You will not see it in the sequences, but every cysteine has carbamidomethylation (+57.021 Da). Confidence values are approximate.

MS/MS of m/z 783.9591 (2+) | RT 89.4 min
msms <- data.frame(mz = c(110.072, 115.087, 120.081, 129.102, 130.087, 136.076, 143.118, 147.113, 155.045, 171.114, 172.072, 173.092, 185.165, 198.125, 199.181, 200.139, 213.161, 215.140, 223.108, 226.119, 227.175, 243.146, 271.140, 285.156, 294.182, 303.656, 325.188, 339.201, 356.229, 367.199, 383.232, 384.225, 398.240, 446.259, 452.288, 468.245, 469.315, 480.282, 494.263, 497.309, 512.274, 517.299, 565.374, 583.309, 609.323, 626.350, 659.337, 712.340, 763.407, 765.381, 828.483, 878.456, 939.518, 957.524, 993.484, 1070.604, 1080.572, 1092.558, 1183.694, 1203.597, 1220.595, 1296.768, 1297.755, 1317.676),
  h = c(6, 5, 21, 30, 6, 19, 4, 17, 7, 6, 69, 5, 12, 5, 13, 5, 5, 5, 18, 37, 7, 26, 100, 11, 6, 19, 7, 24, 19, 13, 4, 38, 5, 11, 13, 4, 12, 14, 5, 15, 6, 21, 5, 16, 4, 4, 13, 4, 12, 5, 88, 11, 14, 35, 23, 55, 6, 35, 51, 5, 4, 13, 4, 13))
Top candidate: GNVILLEPTIAEAVK 99%
Modified residues: none; Chemical formula: C71H123N17O22; Mass error: +0.5 ppm; Bonds covered: 9 of 14; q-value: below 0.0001; From protein: Arginine--tRNA ligase (argS, Q8DRW2); Position in protein: 377-391; Organism: Streptococcus mutans
Ion assignments: {"129.102": "y(1)-H2O", "130.087": "y(1)-NH3", "143.118": "int(AV-CO)", "147.113": "y(1)", "155.045": "b(2)-NH3", "171.114": "int(AV)", "172.072": "b(2)", "185.165": "int(VI-CO)", "199.181": "int(IL-CO)", "213.161": "int(VI)", "215.140": "int(TI)", "227.175": "int(IL)", "243.146": "a(3)", "271.140": "b(3)", "356.229": "a(4)", "367.199": "b(4)-NH3", "384.225": "b(4)", "446.259": "y(4)", "469.315": "a(5)", "480.282": "b(5)-NH3", "497.309": "b(5)", "512.274": "int(PTIAE)", "517.299": "y(5)", "583.309": "int(PTIAEA)", "828.483": "y(8)", "939.518": "y(9)-H2O", "957.524": "y(9)", "1070.604": "y(10)", "1183.694": "y(11)", "1296.768": "y(12)"}

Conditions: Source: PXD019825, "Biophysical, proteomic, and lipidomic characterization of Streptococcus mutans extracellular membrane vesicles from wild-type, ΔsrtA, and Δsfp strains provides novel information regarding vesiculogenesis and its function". Sample species: Streptococcus mutans serotype C. Conditions of this sample: material: cytoplasmic membrane; medium: Terleckyj defined medium; genotype: wild type. The peptides result from digestion with trypsin. The instrument used was Q Exactive HF.